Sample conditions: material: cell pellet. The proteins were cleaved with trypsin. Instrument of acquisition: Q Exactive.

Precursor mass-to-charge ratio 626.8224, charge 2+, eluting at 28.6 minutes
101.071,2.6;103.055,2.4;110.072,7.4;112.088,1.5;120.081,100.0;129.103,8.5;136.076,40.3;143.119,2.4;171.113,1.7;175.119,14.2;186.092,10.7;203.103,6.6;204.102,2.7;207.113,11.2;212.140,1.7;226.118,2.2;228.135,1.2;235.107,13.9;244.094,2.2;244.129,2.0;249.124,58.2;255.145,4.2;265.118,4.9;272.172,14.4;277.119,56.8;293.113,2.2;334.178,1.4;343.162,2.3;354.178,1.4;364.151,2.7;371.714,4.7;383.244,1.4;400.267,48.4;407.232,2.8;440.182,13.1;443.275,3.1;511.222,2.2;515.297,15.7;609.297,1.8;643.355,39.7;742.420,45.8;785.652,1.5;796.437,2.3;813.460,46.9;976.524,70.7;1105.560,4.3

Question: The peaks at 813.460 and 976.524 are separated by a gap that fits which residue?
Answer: With a residue mass of 163.063, tyrosine (Y) matches the gap of 163.064.

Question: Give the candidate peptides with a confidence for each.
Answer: FEYAVQDKPR 0.99

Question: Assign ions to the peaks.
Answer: 175.119: y1 | 272.172: y2 | 400.267: y3 | 515.297: y4 | 643.355: y5 | 742.420: y6 | 371.714: y6 2+ | 813.460: y7 | 407.232: y7 2+ | 976.524: y8 | 1105.560: y9 | 277.119: b2 | 440.182: b3 | 511.222: b4 | 255.145: y2-NH3 | 383.244: y3-NH3 | 796.437: y7-NH3 | 249.124: a2 | 143.119: internal-AV-CO | 171.113: internal-AV | 207.113: internal-YA-CO | 228.135: internal-VQ | 235.107: internal-YA | 244.094: internal-QD | 244.129: internal-DK | 265.118: internal-EY-CO | 293.113: internal-EY | 334.178: internal-YAV | 343.162: internal-VQD | 364.151: internal-EYA | 101.071: immonium Q | 112.088: immonium R-NH3 | 120.081: immonium F | 136.076: immonium Y

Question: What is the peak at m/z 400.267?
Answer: The ion observed at m/z 400.267 is y3. It represents the last 3 residues (KPR), charge 1+.

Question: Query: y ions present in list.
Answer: y1, y2, y3, y4, y5, y6, y7, y8 and y9.